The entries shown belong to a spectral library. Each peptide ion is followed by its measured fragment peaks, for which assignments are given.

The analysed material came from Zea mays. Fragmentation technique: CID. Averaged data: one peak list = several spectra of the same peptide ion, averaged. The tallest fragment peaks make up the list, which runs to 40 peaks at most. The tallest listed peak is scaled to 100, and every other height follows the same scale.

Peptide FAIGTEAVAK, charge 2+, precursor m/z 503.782
191.116 3 a2
218.146 3 y2
219.108 6 b2
270.103 2 int(GTE-H2O)
288.113 3 int(GTE)
302.128 2 int(TEA)
317.211 5 y3
341.138 2
359.149 11 int(GTEA)
385.717 2 y8-H2O++
388.248 7 y4
394.722 3 y8++
412.177 2
413.191 2
430.185 3
430.222 4
440.206 3
444.238 2
454.223 4
458.217 9
501.259 2
511.242 3
517.289 7 y5
525.258 2
526.277 2
529.253 6
543.269 4
543.307 3
553.288 3
571.298 4
614.343 2
618.336 15 y6
624.325 3
643.340 2
657.346 9 y7-H2O
675.357 100 y7
770.429 4 y8-H2O
788.440 67 y8
841.465 2 y9-H2O
859.476 29 y9
Reliability: almost certain, 99%

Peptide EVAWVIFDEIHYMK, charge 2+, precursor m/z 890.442
229.115 12 b2
258.120 14 int(AW)
282.139 16 b3-H2O
300.149 41 b3
399.216 10
440.223 15
441.209 26 y3
458.231 40 a4
468.217 27 y7++
486.227 93 b4
557.299 20 a5
567.284 26 b5-H2O
578.266 47 y4
585.294 69 b5
599.312 13
642.283 6
648.322 8
680.366 9 b6-H2O
691.349 18 y5
698.377 25 b6
740.858 30 y11++
755.360 14
776.378 34 y12++
820.389 22 y6
854.427 8
881.425 18 prec-H2O++
881.927 23 prec-NH3++
918.425 14
935.417 44 y7
937.409 12
981.528 12
1082.485 89 y8
1094.611 9
1165.651 10
1195.567 100 y9
1294.633 43 y10
1480.714 12 y11
Reliability: almost certain, 99%

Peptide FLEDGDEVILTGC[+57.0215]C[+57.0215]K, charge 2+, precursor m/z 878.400
233.160 15 a2
261.155 19 b2
390.196 20 b3
467.166 13 y3
505.221 18 b4
524.187 49 y4
526.185 10
584.334 9
625.233 74 y5
627.229 18
645.225 11
659.252 11 b6-H2O
677.268 24 b6
726.823 22
727.327 30
738.316 100 y6
748.314 25 y13++
777.345 16
777.846 20
788.299 12 b7-H2O
804.850 12 y14++
806.308 26 b7
851.399 77 y7
869.383 18 prec-H2O++
887.366 10 b8-H2O
905.375 37 b8
950.465 31 y8
1018.458 27 b9
1079.509 17 y9
1131.543 12 b10
1174.513 8
1194.535 9 y10
1251.552 13 y11
1366.581 17 y12
1495.625 11 y13
Reliability: almost certain, 99%

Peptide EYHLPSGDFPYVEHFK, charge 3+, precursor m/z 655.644
294.177 9 y2
357.135 7 int(PSGD)
412.154 13 b3-H2O
430.164 53 b3
431.232 16 y3
450.191 9 b8++
460.230 62 y7++
515.254 11 a4
525.237 18 b4-H2O
529.232 8 int(YVEH)
533.763 11 y8++
542.261 6 y4-H2O
543.248 61 b4
560.274 26 y4
598.289 9
607.272 12
616.332 11
626.284 15 int(PYVEH)
649.631 8 prec-H2O+++
659.341 54 y5
676.299 7
709.318 8 b6-H2O
711.827 17 y12++
730.378 9
745.356 6
755.337 8
766.339 9 b7-H2O
768.367 8 y13++
774.356 8
791.363 6
813.349 12
822.403 75 y6
869.391 12
881.367 18 b8-H2O
899.377 79 b8
919.454 100 y7
1018.446 10 a9
1028.431 9 b9-H2O
1046.443 42 b9
Reliability: almost certain, 99%